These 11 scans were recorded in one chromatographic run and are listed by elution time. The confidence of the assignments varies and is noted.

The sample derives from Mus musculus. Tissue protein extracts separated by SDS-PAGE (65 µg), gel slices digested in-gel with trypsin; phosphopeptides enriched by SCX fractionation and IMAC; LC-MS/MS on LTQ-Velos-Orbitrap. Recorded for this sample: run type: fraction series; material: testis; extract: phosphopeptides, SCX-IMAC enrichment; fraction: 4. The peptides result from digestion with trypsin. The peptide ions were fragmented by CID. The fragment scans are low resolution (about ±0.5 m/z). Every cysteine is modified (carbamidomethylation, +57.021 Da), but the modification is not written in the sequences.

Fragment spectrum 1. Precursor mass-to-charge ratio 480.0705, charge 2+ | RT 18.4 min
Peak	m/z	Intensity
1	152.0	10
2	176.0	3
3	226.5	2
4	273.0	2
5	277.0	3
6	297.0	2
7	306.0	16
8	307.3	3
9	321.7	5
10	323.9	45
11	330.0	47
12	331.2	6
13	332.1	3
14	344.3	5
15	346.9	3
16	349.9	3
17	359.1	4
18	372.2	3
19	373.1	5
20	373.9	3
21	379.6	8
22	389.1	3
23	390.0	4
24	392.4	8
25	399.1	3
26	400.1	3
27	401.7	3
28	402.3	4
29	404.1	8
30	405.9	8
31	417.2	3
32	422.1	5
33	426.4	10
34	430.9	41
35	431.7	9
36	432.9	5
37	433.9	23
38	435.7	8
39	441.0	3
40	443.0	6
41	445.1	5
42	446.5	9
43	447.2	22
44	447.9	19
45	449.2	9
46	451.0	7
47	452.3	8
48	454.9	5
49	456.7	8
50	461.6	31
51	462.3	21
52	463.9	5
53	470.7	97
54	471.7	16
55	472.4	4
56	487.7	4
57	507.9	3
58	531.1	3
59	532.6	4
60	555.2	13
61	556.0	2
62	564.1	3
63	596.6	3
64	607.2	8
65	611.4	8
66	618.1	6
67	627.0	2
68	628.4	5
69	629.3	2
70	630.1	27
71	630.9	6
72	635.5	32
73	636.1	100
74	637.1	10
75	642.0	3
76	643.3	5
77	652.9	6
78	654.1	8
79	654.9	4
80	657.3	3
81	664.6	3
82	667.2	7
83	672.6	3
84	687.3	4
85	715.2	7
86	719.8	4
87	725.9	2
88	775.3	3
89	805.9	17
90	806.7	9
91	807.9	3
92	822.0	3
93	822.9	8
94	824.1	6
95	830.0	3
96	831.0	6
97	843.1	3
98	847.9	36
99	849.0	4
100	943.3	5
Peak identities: no assignments
Shortlist: unknown

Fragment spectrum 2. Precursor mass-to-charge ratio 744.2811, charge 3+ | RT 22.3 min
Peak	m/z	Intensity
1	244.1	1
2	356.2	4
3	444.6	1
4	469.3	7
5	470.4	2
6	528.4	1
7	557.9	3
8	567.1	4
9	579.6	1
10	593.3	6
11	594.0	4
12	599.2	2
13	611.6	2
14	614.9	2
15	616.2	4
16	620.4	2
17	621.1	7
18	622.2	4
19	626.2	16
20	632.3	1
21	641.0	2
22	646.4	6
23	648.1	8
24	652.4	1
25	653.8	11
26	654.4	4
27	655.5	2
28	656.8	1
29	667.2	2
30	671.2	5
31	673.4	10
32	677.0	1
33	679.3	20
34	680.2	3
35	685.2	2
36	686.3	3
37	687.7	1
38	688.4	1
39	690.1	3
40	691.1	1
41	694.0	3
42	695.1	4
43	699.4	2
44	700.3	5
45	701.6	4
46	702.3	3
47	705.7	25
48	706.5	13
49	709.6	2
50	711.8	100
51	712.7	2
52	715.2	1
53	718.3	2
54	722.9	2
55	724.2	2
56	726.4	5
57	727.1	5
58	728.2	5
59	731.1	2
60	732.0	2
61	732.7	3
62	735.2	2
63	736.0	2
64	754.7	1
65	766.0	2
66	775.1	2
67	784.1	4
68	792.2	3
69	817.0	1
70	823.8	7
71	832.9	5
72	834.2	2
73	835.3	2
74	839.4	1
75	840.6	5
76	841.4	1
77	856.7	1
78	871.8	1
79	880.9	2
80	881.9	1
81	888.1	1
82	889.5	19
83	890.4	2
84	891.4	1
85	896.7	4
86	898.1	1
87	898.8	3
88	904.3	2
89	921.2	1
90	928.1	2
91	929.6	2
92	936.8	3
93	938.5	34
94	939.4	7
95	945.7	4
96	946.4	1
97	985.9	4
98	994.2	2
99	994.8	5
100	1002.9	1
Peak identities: no assignments
Shortlist: unknown

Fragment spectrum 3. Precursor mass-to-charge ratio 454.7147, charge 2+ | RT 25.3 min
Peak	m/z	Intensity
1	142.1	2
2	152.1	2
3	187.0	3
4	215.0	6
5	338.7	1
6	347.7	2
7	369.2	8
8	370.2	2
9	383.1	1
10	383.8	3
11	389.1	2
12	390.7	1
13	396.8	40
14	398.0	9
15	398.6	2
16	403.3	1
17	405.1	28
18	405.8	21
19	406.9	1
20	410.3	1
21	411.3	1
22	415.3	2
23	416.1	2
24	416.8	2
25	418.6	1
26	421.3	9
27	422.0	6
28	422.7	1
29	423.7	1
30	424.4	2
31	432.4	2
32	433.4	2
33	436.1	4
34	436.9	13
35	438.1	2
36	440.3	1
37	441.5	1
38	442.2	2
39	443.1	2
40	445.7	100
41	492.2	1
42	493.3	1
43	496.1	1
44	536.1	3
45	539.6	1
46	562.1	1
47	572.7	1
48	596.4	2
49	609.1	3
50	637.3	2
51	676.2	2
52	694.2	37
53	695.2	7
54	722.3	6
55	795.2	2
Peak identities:
| m/z | ion |
|---|---|
| 445.7 | parent-H2O++ |
| 694.2 | y6+ |
| 405.8 | parent-H3PO4++ |
| 369.2 | y3+ |
| 695.2 | y6+ isotope |
| 215.0 | b2+ |
| 536.1 | y4+ |
| 187.0 | a2+ |
| 609.1 | a6+ |
| 347.7 | y6++ |
| 795.2 | y7+ |
| 370.2 | y3+ isotope |
| 442.2 | b5-H3PO4+ |
Shortlist:
- LTGTS(ph)PPR (fair, 65%)
- other (speculative, 35%)

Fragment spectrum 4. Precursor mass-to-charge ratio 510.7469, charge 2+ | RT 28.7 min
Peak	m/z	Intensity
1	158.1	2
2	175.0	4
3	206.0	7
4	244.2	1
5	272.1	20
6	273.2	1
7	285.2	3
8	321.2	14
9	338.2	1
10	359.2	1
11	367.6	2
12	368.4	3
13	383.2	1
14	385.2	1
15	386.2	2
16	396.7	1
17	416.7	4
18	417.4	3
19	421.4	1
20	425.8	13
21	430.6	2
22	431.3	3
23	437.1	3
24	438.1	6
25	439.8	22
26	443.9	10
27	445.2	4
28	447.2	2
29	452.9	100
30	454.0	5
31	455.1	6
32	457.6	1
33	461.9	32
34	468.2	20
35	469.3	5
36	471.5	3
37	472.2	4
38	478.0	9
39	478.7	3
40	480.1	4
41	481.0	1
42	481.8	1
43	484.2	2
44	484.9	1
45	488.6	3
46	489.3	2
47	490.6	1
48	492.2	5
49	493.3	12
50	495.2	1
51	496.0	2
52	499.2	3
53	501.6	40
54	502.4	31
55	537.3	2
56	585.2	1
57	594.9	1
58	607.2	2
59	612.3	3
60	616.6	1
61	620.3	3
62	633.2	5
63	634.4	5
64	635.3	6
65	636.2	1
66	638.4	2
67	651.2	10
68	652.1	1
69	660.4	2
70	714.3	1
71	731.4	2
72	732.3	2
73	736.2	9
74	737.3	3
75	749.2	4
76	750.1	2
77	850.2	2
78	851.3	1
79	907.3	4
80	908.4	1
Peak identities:
| m/z | ion |
|---|---|
| 501.6 | parent-H2O++ |
| 461.9 | parent-H3PO4++ |
| 272.1 | y2+ |
| 468.2 | y4+ |
| 425.8 | y7++ |
| 651.2 | b7-H3PO4+ |
| 736.2 | y6+ |
| 635.3 | y5+ |
| 455.1 | b5-H3PO4+ |
| 469.3 | y4+ isotope |
| 633.2 | b6-NH3+ |
| 749.2 | b7+ |
| 175.0 | y1+ |
| 907.3 | y8+ |
| 737.3 | y6+ isotope |
| 285.2 | b3+ |
| 386.2 | b4+ |
| 638.4 | y6-H3PO4+ |
| 158.1 | y1-NH3+ |
| 537.3 | y5-H3PO4+ |
| 750.1 | b7+ isotope |
| 652.1 | b7-H3PO4+ isotope |
| 908.4 | y8+ isotope |
| 636.2 | y5+ isotope |
Shortlist:
- LGNTS(ph)PVPR (good, 90%)

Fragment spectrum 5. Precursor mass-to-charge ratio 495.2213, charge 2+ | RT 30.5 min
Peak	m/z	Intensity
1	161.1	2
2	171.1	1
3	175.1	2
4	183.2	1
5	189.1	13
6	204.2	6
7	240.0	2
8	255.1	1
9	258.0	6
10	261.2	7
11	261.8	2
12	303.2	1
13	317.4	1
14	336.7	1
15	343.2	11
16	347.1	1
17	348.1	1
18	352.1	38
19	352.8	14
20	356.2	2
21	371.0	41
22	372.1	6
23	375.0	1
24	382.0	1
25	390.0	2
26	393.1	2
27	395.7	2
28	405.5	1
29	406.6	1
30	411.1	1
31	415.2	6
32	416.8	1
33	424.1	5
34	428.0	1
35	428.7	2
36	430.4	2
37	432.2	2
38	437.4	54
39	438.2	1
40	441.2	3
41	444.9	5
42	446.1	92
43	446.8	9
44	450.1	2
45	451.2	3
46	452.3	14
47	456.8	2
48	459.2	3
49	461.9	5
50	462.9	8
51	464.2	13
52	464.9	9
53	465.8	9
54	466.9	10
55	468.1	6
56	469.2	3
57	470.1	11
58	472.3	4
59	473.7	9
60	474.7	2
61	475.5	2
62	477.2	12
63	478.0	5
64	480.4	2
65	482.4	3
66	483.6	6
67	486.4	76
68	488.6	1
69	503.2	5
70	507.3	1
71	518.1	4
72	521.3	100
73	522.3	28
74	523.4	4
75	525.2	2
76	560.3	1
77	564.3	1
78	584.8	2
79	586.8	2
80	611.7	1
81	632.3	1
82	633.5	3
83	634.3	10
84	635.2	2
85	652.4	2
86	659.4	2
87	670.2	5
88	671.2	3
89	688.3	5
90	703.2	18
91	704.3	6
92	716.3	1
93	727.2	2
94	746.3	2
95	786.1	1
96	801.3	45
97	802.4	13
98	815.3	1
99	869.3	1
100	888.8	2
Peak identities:
| m/z | ion |
|---|---|
| 521.3 | y5+ |
| 446.1 | parent-H3PO4++ |
| 486.4 | parent-H2O++ |
| 801.3 | y7+ |
| 371.0 | b4-H3PO4+ |
| 352.1 | y7-H3PO4++ |
| 522.3 | y5+ isotope |
| 703.2 | y7-H3PO4+ |
| 802.4 | y7+ isotope |
| 189.1 | b2+ |
| 634.3 | y6+ |
| 704.3 | y7-H3PO4+ isotope |
| 204.2 | y2+ |
| 372.1 | b4-H3PO4+ isotope |
| 258.0 | b3-H3PO4+ |
| 424.1 | y4+ |
| 688.3 | b7-H3PO4+ |
| 451.2 | b4-H2O+ |
| 356.2 | b3+ |
| 161.1 | a2+ |
| 525.2 | b6-H3PO4+ |
| 635.2 | y6+ isotope |
Shortlist:
- TSS(ph)LPGYGK (good, 90%)

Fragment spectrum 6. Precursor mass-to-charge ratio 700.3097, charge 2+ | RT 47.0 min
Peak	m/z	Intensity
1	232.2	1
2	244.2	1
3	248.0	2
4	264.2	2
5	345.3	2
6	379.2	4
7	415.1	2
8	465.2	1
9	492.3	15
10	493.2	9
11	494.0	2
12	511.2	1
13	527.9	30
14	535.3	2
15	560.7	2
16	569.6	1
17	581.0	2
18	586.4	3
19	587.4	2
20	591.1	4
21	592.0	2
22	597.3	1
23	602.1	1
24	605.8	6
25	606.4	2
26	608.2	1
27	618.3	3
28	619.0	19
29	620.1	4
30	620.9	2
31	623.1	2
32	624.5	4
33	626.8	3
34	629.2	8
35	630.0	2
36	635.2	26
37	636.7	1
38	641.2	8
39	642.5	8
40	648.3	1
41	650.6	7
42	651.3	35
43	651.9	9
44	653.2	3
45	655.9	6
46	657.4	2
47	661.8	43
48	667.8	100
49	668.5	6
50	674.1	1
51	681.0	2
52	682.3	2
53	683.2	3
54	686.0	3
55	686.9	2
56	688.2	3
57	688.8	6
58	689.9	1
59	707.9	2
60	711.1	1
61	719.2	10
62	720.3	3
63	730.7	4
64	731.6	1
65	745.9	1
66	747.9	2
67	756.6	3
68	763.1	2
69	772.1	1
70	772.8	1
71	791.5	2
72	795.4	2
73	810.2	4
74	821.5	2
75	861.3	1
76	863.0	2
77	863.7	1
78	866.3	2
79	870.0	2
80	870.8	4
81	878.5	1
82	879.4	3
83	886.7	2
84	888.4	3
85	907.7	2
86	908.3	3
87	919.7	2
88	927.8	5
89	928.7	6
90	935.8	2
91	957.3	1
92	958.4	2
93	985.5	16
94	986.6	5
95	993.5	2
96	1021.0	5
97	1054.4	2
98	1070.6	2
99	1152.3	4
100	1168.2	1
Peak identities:
| m/z | ion |
|---|---|
| 651.3 | parent-H3PO4++ |
| 527.9 | y10-H3PO4++ |
| 985.5 | y9+ |
| 492.3 | y4+ |
| 986.6 | y9+ isotope |
| 810.2 | b8-H3PO4+ |
| 591.1 | b5-H2O+ |
| 908.3 | b8+ |
| 888.4 | y8+ |
| 345.3 | y3+ |
| 791.5 | y7+ |
| 248.0 | b2+ |
| 1070.6 | b10-H3PO4+ |
| 592.0 | b5-H2O+ isotope |
| 511.2 | b5-H3PO4+ |
Shortlist:
- SCS(ph)PPEAVFLGR (fair, 75%)
- S(ph)CSPPEAVFLGR (speculative, 15%)
The doubt is over which residue is modified.

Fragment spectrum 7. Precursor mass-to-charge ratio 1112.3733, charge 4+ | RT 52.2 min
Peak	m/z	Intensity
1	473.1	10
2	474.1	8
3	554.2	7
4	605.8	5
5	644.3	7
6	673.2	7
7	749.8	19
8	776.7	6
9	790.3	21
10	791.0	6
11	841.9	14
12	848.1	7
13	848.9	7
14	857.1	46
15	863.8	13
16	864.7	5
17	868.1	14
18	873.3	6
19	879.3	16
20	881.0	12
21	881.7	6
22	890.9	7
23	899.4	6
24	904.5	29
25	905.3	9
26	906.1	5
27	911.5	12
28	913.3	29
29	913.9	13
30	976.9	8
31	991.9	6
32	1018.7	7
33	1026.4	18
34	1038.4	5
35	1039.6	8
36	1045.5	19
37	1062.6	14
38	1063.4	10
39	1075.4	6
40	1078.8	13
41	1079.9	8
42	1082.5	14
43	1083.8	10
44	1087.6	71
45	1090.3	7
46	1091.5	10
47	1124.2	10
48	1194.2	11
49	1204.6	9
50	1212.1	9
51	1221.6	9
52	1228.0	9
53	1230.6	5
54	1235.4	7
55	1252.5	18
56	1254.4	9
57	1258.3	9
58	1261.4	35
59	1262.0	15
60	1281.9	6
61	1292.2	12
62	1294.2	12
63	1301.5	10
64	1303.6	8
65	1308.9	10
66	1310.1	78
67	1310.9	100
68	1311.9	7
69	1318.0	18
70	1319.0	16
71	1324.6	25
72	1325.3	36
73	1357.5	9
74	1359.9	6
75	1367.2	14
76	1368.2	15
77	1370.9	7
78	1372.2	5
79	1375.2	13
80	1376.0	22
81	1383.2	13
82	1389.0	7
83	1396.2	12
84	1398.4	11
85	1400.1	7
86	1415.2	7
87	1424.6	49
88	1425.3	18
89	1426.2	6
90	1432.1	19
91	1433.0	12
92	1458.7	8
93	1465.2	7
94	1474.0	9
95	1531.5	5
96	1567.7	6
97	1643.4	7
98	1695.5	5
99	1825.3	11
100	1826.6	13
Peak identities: no assignments
Shortlist: none found

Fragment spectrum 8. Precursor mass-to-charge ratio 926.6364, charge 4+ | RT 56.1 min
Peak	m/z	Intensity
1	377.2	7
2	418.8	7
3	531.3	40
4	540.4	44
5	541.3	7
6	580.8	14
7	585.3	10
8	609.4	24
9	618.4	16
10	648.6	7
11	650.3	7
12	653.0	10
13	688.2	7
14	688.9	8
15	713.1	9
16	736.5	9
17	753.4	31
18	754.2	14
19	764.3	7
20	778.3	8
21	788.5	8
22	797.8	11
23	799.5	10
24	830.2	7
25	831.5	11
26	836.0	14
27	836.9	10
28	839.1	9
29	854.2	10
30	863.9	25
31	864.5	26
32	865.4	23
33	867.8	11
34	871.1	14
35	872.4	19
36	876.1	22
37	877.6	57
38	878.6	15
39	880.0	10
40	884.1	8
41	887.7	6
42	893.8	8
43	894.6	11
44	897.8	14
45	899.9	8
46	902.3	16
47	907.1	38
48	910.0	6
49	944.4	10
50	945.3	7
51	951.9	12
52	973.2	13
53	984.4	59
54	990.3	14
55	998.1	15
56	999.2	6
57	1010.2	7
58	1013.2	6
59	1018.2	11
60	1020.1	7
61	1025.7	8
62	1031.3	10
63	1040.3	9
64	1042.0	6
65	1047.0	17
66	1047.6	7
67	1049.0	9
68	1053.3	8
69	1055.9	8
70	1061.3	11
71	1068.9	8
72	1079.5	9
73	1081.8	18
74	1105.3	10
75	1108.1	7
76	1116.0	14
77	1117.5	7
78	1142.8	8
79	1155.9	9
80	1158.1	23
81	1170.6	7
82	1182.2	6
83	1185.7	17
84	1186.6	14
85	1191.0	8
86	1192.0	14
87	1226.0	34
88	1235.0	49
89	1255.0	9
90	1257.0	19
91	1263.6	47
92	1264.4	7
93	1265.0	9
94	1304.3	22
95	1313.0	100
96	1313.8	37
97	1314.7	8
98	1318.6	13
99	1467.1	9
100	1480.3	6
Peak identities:
| m/z | ion |
|---|---|
| 1313.0 | b23++ |
| 1235.0 | b21++ |
| 1263.6 | b22++ |
| 540.4 | y10++ |
| 1226.0 | b21-H2O++ |
| 753.4 | y7+ |
| 1047.0 | b17++ |
| 902.3 | parent-H3PO4++++ |
| 618.4 | y12++ |
| 998.1 | b17-H3PO4++ |
| 754.2 | y7+ isotope |
| 836.0 | b14++ |
| 973.2 | b16++ |
| 880.0 | y17++ |
| 585.3 | y5+ |
| 944.4 | b8+ |
| 1155.9 | b19++ |
| 1079.5 | y10+ |
| 899.9 | b15++ |
| 1053.3 | y20++ |
| 945.3 | b8+ isotope |
| 377.2 | y7++ |
Shortlist:
- SAFKLDS(ph)DS(ph)DEEDAQFFSMASGVPQTPAPEPSR (tentative, 40%)
- S(ph)AFKLDSDS(ph)DEEDAQFFSMASGVPQTPAPEPSR (speculative, 30%)
- S(ph)AFKLDS(ph)DSDEEDAQFFSMASGVPQTPAPEPSR (speculative, 15%)
- other (speculative, 15%)
The doubt is over which residue is modified.

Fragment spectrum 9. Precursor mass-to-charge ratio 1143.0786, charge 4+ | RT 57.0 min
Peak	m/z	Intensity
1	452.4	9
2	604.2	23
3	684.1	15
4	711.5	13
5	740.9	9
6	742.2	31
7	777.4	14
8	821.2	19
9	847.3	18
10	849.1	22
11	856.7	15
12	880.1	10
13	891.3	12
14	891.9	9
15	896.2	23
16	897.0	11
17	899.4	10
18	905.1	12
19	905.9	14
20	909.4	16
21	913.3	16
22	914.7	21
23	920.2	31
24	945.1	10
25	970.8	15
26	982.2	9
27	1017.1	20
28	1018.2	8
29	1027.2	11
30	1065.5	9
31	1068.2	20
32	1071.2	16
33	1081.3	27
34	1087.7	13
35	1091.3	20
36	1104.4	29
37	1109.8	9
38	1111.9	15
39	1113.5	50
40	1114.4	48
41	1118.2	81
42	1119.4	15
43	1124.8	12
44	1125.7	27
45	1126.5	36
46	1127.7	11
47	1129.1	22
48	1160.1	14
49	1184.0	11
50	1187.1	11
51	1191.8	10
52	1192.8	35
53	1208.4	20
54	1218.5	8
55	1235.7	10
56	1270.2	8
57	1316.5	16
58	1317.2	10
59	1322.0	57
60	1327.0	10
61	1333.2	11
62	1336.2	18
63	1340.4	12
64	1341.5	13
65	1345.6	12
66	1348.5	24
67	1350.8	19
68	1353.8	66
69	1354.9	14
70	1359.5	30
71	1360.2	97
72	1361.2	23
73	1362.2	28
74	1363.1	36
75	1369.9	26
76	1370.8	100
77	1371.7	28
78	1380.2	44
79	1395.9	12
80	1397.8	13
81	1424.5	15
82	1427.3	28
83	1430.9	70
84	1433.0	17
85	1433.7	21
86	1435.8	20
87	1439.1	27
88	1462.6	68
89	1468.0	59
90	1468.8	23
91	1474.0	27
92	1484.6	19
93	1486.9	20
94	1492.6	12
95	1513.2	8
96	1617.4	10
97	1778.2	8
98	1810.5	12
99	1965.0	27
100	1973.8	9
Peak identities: no assignments
Shortlist: unidentified

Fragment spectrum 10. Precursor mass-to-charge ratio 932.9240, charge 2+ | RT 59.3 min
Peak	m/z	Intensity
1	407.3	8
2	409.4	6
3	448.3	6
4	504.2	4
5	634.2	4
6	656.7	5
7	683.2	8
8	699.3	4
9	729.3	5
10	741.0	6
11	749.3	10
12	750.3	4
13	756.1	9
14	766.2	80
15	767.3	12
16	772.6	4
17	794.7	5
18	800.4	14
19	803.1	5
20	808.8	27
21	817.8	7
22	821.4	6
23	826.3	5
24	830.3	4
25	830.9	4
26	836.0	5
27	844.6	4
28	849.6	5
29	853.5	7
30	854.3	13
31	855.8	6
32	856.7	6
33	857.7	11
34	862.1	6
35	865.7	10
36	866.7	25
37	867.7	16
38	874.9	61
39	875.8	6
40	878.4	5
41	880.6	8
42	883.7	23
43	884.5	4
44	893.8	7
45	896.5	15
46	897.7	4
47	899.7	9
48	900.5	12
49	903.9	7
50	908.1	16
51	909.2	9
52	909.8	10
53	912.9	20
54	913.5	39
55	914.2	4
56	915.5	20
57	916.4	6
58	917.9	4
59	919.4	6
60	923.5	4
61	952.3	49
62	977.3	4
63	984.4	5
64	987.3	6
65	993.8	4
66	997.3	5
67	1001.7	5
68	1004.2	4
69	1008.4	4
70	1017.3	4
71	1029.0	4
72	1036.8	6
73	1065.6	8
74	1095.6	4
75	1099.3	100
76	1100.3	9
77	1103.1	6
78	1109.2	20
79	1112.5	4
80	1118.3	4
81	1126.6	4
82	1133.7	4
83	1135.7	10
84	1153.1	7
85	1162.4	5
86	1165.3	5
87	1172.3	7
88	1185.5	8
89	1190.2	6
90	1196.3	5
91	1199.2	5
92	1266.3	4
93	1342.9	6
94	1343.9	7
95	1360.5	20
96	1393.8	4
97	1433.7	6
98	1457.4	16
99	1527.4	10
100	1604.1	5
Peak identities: no assignments
Shortlist: unassigned

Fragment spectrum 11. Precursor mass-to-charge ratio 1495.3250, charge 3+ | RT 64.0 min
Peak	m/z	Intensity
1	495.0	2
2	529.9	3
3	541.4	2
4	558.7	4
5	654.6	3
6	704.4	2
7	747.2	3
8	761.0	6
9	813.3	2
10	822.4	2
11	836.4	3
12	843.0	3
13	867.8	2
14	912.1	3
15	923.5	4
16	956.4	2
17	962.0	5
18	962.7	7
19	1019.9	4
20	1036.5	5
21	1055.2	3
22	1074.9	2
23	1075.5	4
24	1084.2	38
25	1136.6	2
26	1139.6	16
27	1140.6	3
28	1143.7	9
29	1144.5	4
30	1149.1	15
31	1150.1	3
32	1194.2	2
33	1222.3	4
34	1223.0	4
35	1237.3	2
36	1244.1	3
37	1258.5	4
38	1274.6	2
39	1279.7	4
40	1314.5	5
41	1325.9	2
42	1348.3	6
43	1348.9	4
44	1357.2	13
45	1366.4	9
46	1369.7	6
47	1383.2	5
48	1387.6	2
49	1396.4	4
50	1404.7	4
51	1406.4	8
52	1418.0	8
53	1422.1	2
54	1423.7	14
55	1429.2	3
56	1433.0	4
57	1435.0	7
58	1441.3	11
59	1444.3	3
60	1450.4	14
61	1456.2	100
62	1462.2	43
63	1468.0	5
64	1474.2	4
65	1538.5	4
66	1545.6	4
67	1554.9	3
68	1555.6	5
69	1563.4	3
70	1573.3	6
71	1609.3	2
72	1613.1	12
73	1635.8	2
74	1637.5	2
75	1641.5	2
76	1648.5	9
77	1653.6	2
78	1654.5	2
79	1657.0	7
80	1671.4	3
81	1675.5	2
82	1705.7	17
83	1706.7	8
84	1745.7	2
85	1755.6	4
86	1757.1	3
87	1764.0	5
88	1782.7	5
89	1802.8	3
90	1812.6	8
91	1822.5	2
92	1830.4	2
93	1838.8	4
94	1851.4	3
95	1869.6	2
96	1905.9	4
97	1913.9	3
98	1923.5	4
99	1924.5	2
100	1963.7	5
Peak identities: no assignments
Shortlist: unassigned